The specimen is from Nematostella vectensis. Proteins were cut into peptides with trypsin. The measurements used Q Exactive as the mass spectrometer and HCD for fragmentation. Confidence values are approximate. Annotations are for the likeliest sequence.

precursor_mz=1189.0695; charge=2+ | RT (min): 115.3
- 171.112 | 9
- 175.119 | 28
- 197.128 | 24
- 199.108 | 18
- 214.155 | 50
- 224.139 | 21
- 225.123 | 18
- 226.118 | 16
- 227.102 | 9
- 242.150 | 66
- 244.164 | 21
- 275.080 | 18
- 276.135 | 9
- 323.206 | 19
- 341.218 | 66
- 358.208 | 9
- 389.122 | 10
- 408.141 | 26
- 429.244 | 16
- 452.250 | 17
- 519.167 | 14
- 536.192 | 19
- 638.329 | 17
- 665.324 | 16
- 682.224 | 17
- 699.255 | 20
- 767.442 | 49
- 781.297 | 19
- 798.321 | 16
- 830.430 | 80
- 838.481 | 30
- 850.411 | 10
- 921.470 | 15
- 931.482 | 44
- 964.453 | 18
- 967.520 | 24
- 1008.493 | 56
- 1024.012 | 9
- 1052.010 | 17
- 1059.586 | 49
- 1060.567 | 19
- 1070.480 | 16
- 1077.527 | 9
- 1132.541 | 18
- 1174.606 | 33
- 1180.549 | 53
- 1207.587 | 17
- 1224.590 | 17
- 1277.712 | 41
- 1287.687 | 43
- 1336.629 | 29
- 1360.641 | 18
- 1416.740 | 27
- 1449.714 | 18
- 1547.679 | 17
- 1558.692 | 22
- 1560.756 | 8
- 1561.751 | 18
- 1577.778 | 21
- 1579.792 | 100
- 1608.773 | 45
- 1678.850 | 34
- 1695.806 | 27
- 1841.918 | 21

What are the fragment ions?
175.119  y(1) +R
830.430  y(6)
931.482  y(7) +T
1059.586  y(8) +K
1174.606  y(9) +D
1287.687  y(10) +L
1416.740  y(11) +E
1579.792  y(12) +Y
1678.850  y(13) +V
1841.918  y(14) +Y
921.470  y(14)++
1052.010  y(17)++ +GGF
275.080  b(2) +NC(cam)
389.122  b(4) +GG
536.192  b(5) +F
699.255  b(6) +Y
798.321  b(7) +V
1547.679  b(13)
519.167  b(5)-NH3
682.224  b(6)-NH3
781.297  b(7)-NH3
1180.549  precursor-NH3++
171.112  internal TP-CO
197.128  internal PV
199.108  internal TP

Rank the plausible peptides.
NC(cam)GGFYVYELDKTPVC(cam)WLR
ID confidence: 90%

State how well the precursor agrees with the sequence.
Calc. m/z 1189.0588, error +9.0 ppm.